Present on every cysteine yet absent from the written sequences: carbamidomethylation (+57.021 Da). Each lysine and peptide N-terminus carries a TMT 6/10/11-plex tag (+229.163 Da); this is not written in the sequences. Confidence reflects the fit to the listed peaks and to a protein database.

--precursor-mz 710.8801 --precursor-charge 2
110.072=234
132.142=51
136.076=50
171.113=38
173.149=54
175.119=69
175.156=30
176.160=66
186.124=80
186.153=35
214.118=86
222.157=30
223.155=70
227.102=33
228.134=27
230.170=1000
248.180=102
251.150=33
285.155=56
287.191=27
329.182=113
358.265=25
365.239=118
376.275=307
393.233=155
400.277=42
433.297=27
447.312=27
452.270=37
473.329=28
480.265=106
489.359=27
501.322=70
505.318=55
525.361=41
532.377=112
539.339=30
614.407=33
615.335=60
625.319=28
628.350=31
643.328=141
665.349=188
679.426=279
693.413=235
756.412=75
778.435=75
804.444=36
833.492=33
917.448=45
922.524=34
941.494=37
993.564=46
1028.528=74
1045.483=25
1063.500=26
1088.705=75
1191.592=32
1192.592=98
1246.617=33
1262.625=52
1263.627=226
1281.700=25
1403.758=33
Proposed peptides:
1. YSYICEK | very strong
PTMs: only the fixed ones
Backbone bonds with an ion: 6 of 6
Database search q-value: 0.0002
Measured neutral mass: 1419.746 Da
Stretches of unproven order: none
Fragment annotation:
- 230.170: cleaved tag
- 376.275: y1
- 665.349: y3
- 393.233: b1
- 643.328: b3
- 365.239: a1
- 480.265: b2
- 778.435: y4
- 756.412: b4
- 1028.528: y6
- 615.335: a3
- 505.318: y2
- 136.076: Imm-Y
- 941.494: y5
- 452.270: a2
- 625.319: b3-H2O
- 358.265: y1-H2O
- 1045.483: b6

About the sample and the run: The sample material stems from Staphylococcus aureus. Sample details: tmt mix: ticagrelor doses and temperatures (2D thermal proteome profiling). Protease used: trypsin. The peptides were measured on Q Exactive.